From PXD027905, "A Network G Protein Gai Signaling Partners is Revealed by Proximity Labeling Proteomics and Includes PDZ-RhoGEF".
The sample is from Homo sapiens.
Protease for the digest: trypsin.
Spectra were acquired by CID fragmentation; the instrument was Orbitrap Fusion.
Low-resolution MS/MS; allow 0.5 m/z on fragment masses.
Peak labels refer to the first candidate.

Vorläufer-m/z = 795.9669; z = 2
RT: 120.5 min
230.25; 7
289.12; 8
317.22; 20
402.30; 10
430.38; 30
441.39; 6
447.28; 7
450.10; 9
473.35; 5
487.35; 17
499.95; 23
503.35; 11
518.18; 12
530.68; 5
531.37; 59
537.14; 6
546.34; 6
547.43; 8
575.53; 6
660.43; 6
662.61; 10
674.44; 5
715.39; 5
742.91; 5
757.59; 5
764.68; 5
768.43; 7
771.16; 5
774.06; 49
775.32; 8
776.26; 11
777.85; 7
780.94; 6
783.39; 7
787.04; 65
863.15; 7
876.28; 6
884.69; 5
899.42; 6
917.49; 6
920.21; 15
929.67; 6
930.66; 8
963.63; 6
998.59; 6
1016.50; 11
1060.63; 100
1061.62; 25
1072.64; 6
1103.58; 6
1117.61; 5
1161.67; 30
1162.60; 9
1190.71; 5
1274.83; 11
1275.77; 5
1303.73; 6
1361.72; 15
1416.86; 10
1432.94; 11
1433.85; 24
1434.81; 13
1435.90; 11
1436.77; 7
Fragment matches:
  575.53 y5
  674.44 y6 +V
  963.63 y9 +STT
  1060.63 y10 +P
  1161.67 y11 +T
  1274.83 y12 +L
  317.22 b1 +(tmt)-S
  430.38 b2 +L
  531.37 b3 +T
  715.39 b5 +PS
  917.49 b7 +TT
  1016.50 b8 +V
  1103.58 b9 +S
  1190.71 b10 +S
  1303.73 b11 +I
  1416.86 b12 +L
  757.59 y7-H2O
  473.35 y9-H2O++
  998.59 b8-H2O
  402.30 a2
  503.35 a3
  787.04 precursor-H2O++
  1061.62 y10 M+1
  1162.60 y11 M+1
Shortlist:
  (tmt)-SLTPSTTVSSILR, probability 0.99
Calculated monoisotopic mass: 1589.9191 Da; Explained intensity: 54%; Backbone bonds with an ion: 11 of 12; Precursor neutral mass: 1589.919 Da